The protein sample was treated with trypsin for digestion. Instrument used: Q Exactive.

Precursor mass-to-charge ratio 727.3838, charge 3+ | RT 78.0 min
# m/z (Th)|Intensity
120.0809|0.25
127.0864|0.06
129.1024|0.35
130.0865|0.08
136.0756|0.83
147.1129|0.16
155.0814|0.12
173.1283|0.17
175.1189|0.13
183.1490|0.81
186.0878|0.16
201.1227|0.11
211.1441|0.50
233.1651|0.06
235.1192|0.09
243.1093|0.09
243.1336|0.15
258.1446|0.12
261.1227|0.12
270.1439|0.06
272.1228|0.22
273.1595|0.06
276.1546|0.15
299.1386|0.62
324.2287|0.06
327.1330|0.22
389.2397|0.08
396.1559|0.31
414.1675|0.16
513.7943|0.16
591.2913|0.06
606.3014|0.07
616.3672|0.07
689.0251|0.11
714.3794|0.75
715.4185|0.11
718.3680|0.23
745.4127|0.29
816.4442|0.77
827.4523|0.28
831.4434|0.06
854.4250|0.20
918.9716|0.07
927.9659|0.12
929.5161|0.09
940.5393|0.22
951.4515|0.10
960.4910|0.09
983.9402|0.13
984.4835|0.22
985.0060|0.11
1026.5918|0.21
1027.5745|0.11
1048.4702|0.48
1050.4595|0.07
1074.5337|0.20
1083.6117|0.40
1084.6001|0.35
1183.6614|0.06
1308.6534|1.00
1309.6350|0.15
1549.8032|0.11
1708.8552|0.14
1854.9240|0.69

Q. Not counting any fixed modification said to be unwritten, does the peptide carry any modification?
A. Negative.

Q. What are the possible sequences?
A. YYSISLGQGQGPLAENLIEK
Certainty: very likely

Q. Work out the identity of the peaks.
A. 129.1024 -> y1-H2O, 130.0865 -> y1-NH3, 136.0756 -> imm. Y, 147.1129 -> y1, 243.1093 -> int GQG, 258.1446 -> y2-H2O, 276.1546 -> y2, 299.1386 -> a2, 327.1330 -> b2, 389.2397 -> y3, 396.1559 -> b3-H2O, 414.1675 -> b3, 513.7943 -> y9(2+), 616.3672 -> y5, 718.3680 -> y14-H2O(2+), 745.4127 -> y6, 816.4442 -> y7, 827.4523 -> y16(2+), 918.9716 -> y18-NH3(2+), 929.5161 -> y8, 951.4515 -> b9-H2O, 1026.5918 -> y9, 1083.6117 -> y10, 1549.8032 -> y15-NH3
Probable second peptide in the scan: IPIFSAAGLPHNEIAAQIC[+57.0215]R, charge 3, m/z 726.72; its peaks: 175.1189 -> y1, 211.1441 -> b2, 324.2287 -> b3, 960.4910 -> y8, 1074.5337 -> y9, 1308.6534 -> y11, 1854.9240 -> y17